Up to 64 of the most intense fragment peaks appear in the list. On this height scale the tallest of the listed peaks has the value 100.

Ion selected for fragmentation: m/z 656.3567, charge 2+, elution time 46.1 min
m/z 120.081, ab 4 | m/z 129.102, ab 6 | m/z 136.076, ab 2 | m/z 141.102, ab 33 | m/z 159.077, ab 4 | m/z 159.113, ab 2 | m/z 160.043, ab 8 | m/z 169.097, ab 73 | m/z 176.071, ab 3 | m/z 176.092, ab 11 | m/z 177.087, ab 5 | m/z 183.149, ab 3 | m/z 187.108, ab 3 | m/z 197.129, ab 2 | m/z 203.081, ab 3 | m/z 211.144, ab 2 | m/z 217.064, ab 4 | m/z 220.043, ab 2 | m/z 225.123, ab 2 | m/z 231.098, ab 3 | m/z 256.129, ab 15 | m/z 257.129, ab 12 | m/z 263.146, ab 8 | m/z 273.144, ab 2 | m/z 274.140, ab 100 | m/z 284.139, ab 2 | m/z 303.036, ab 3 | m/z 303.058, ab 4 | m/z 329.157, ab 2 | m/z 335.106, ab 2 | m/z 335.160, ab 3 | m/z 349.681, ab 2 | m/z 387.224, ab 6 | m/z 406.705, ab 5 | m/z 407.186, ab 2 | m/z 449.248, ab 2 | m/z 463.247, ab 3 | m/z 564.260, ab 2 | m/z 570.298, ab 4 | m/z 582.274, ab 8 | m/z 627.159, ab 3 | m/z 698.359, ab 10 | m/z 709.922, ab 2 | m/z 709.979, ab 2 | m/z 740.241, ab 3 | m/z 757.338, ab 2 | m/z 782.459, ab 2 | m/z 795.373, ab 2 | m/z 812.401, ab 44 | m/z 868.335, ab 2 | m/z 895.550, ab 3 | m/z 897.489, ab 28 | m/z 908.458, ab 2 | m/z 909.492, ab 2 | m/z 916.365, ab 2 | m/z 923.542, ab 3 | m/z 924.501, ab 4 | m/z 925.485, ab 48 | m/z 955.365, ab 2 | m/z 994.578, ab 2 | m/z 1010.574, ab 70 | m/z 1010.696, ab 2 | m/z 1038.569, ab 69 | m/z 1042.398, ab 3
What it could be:
1. DGRGALQNIIPAS | 99%
Mods: none; Calculated monoisotopic mass: 1310.6943 Da; Mass error: +3.5 ppm; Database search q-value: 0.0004; From protein: Glyceraldehyde-3-phosphate dehydrogenase (GAPDH, P04406); Location: 198-210; Taxon: Homo sapiens; Precursor neutral mass: 1310.699 Da
Explained peaks:
m/z 120.081, ab 4, assignment unassigned | m/z 129.102, ab 6, assignment unassigned | m/z 136.076, ab 2, assignment unassigned | m/z 141.102, ab 33, assignment internal PA-CO | m/z 159.077, ab 4, assignment y2-H2O | m/z 159.113, ab 2, assignment unassigned | m/z 160.043, ab 8, assignment unassigned | m/z 169.097, ab 73, assignment internal PA | m/z 176.071, ab 3, assignment unassigned | m/z 176.092, ab 11, assignment unassigned | m/z 177.087, ab 5, assignment y2 | m/z 183.149, ab 3, assignment internal IP-CO | m/z 187.108, ab 3, assignment unassigned | m/z 197.129, ab 2, assignment unassigned | m/z 203.081, ab 3, assignment unassigned | m/z 211.144, ab 2, assignment internal IP | m/z 217.064, ab 4, assignment unassigned | m/z 220.043, ab 2, assignment unassigned | m/z 225.123, ab 2, assignment unassigned | m/z 231.098, ab 3, assignment unassigned | m/z 256.129, ab 15, assignment y3-H2O | m/z 257.129, ab 12, assignment unassigned | m/z 263.146, ab 8, assignment unassigned | m/z 273.144, ab 2, assignment unassigned | m/z 274.140, ab 100, assignment y3 | m/z 284.139, ab 2, assignment unassigned | m/z 303.036, ab 3, assignment unassigned | m/z 303.058, ab 4, assignment unassigned | m/z 329.157, ab 2, assignment b3 | m/z 335.106, ab 2, assignment unassigned | m/z 335.160, ab 3, assignment unassigned | m/z 349.681, ab 2, assignment b7++ | m/z 387.224, ab 6, assignment y4 | m/z 406.705, ab 5, assignment b8++ | m/z 407.186, ab 2, assignment unassigned | m/z 449.248, ab 2, assignment unassigned | m/z 463.247, ab 3, assignment b9++ | m/z 564.260, ab 2, assignment unassigned | m/z 570.298, ab 4, assignment b6 | m/z 582.274, ab 8, assignment unassigned | m/z 627.159, ab 3, assignment unassigned | m/z 698.359, ab 10, assignment b7 | m/z 709.922, ab 2, assignment unassigned | m/z 709.979, ab 2, assignment unassigned | m/z 740.241, ab 3, assignment unassigned | m/z 757.338, ab 2, assignment unassigned | m/z 782.459, ab 2, assignment unassigned | m/z 795.373, ab 2, assignment b8-NH3 | m/z 812.401, ab 44, assignment b8 | m/z 868.335, ab 2, assignment unassigned | m/z 895.550, ab 3, assignment unassigned | m/z 897.489, ab 28, assignment a9 | m/z 908.458, ab 2, assignment b9-NH3 | m/z 909.492, ab 2, assignment unassigned | m/z 916.365, ab 2, assignment unassigned | m/z 923.542, ab 3, assignment unassigned | m/z 924.501, ab 4, assignment unassigned | m/z 925.485, ab 48, assignment b9 | m/z 955.365, ab 2, assignment unassigned | m/z 994.578, ab 2, assignment unassigned | m/z 1010.574, ab 70, assignment a10 | m/z 1010.696, ab 2, assignment unassigned | m/z 1038.569, ab 69, assignment b10 | m/z 1042.398, ab 3, assignment unassigned

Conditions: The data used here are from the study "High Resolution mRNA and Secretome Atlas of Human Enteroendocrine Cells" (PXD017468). Sample from Homo sapiens. Human gut organoids were induced to form enteroendocrine cells by transient NEUROG3 expression to map the hormones and peptides these cells secrete. Conditioned media from forskolin-stimulated organoids were split by a 10 kDa filter, and the endogenous peptide filtrate was analysed by LC-MS. Ileal enteroendocrine organoid secretomes are compared with control organoids in triplicate. The sample: material: organoid conditioned medium; treatment: forskolin; dose: 10 µM; time: 24 h secretion after 5 days differentiation; extract: 10 kDa filtrate, endogenous peptides. Protein digestion was performed with trypsin. Acquisition: HCD on Q Exactive HF.